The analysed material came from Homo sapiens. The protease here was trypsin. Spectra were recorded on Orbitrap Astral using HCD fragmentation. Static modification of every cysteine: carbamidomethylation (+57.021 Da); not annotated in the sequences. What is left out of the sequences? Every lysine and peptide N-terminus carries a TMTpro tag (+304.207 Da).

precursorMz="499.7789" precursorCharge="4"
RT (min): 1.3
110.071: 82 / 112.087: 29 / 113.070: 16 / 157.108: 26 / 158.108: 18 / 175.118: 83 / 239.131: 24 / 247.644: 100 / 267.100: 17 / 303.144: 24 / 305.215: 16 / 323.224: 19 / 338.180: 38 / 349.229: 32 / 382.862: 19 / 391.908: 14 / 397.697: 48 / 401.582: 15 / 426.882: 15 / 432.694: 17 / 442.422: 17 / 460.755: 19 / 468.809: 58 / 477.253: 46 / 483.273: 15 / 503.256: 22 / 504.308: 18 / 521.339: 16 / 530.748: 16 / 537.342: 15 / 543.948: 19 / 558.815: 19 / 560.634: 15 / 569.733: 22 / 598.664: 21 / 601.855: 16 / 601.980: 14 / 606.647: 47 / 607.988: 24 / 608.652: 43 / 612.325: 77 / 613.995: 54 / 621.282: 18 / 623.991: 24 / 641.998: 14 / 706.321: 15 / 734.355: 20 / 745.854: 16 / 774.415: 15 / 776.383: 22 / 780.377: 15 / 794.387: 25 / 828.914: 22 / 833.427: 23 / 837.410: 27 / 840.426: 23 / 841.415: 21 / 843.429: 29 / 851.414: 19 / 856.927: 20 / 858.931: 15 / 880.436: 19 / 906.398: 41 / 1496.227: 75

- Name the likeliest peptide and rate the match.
  QAKHEANDYRR
Posterior probability: 99%

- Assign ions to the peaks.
  247.64 → y_3++
175.12 → y_1
110.07 → immonium H
468.81 → b_3++
397.70 → y_6++
477.25 → y_3-NH3
906.40 → y_7-NH3
112.09 → immonium R-NH3
157.11 → y_1-H2O
794.39 → y_6
239.13 → y_3-NH3++
776.38 → y_6-H2O
504.31 → b_2
601.86 → b_5++
530.75 → y_8++
305.22 → whole tag
537.34 → b_4++
706.32 → y_5-NH3

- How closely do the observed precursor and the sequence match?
  Computed m/z 499.7797, giving -1.5 ppm error.

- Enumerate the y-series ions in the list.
  y1, y3, y6 and y8.

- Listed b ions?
  b2, b3, b4 and b5.